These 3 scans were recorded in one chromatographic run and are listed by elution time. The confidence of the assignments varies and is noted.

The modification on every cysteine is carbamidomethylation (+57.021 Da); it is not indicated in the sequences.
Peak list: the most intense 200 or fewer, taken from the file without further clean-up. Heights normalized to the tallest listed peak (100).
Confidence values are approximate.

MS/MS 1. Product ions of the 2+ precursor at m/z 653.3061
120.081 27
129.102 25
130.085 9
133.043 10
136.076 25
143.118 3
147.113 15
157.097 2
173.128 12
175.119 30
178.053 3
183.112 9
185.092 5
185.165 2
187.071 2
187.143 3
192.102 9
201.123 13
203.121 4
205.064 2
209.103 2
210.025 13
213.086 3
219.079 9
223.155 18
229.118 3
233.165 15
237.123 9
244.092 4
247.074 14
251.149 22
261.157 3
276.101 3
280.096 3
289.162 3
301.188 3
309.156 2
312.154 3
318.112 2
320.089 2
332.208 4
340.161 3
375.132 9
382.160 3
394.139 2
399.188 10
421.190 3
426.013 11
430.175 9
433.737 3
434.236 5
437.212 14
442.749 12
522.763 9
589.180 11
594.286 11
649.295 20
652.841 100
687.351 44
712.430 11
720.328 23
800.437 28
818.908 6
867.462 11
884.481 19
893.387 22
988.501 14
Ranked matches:
1) MDAGMIGNQVNR (99%)
Molecular formula: C51H88N18O18S2
Precursor error: +0.8 ppm
Order not fixed by the main ion series: M1-D2, G7-V10
Ions assigned:
| m/z | ion |
|---|---|
| 687.35 | y6 |
| 175.12 | y1 |
| 800.44 | y7 |
| 988.50 | y9 |
| 247.07 | b2 |
| 375.13 | b4 |
| 219.08 | a2 |
| 244.09 | int(DAG) |
| 289.16 | y2 |
| 318.11 | b3 |

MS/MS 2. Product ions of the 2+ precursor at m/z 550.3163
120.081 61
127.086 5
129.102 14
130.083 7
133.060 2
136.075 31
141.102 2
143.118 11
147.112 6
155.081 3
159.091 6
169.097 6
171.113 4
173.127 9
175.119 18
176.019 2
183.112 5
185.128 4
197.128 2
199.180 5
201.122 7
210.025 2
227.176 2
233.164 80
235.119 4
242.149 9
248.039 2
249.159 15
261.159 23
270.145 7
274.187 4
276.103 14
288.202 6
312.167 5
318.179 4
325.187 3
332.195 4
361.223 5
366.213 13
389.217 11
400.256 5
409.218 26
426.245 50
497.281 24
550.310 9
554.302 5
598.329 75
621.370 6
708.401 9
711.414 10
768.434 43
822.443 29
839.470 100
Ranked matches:
1) FILGAHSINK (50%)
2) something unlisted (50%)
Ions assigned:
| m/z | ion |
|---|---|
| 839.47 | b8 |
| 233.16 | a2 |
| 598.33 | y5 |
| 120.08 | F immonium |
| 822.44 | y8-NH3 |
| 409.22 | int(AHSI) |
| 261.16 | b2 |
| 129.10 | y1-H2O |
| 143.12 | int(LG-CO) |
| 242.15 | int(LGA) |
| 173.13 | int(SI-CO) |
| 201.12 | int(SI) |
| 147.11 | y1 |
| 183.11 | int(SI-H2O) |
| 199.18 | int(IL-CO) |
| 171.11 | int(LG) |
| 227.18 | int(IL) |

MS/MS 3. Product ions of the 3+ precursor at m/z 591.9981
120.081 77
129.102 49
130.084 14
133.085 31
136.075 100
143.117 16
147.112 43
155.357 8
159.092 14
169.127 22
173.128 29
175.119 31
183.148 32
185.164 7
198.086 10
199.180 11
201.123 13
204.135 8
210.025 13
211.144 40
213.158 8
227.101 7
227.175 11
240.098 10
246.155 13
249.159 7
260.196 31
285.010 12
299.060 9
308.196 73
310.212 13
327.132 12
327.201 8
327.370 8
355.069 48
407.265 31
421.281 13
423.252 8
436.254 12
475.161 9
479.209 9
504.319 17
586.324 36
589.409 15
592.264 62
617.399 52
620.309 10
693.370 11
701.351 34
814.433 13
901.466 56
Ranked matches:
1) LPVPPLQQSLDYYLK (99%)
Molecular formula: C85H132N18O23
Precursor error: +0.7 ppm
Order not fixed by the main ion series: L1-P2
Ions assigned:
| m/z | ion |
|---|---|
| 136.08 | Y immonium |
| 308.20 | int(PPL) |
| 901.47 | y7 |
| 617.40 | b6 |
| 129.10 | y1-H2O |
| 147.11 | y1 |
| 211.14 | b2 |
| 586.32 | y4 |
| 701.35 | y5 |
| 183.15 | a2 |
| 260.20 | y2 |
| 407.27 | b4 |
| 173.13 | int(SL-CO) |
| 504.32 | b5 |
| 589.41 | a6 |
| 130.08 | y1-NH3 |
| 310.21 | b3 |
| 814.43 | y6 |
| 201.12 | int(SL) |
| 327.13 | int(YY) |
| 436.25 | int(PPLQ) |
| 479.21 | int(SLDY) |

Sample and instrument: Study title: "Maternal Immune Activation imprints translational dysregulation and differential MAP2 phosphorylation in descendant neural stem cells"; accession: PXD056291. Species of origin: Mus musculus. Sample details: material: neural stem cell line from fetal forebrain. Digestion of the proteins employed trypsin. MS instrument: Q Exactive.